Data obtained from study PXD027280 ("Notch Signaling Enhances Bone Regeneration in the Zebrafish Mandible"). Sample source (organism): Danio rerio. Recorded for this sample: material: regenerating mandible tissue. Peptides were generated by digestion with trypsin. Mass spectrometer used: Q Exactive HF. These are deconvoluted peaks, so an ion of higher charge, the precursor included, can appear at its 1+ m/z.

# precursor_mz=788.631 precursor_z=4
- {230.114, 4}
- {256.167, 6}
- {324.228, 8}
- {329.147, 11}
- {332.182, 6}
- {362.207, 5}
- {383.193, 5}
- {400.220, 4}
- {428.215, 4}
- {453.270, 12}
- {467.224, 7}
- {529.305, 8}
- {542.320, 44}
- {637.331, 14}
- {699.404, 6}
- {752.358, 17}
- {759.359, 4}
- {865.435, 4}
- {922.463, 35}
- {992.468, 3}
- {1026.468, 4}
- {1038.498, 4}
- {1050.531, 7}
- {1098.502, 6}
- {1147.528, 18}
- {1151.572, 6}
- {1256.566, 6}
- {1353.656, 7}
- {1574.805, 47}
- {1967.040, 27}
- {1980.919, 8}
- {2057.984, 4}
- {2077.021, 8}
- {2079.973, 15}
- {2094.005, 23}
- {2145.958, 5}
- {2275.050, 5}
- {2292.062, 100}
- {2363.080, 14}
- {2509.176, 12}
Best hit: AGAEVTIFAPDVEMMHVVNHC[Carbamidomethyl]EGKPVADK [probable]
Monoisotopic mass: 3150.4937 Da; Protein's organism: Danio rerio; Precursor neutral mass: 3150.495 Da; Stretches of unproven order: A1-E4, T6-F8, P10-D11, E13-V17, V18-K24, P25-K29
Matched peaks: y5 at 529.305, y12 at 1353.656, y17 at 1980.919, y18 at 2079.973, y20 at 2292.062, y21 at 2363.080, b4 at 329.147, b5 at 428.215, y20-NH3 at 2275.050, a5 at 400.220, TIF internal at 362.207, APDV internal at 383.193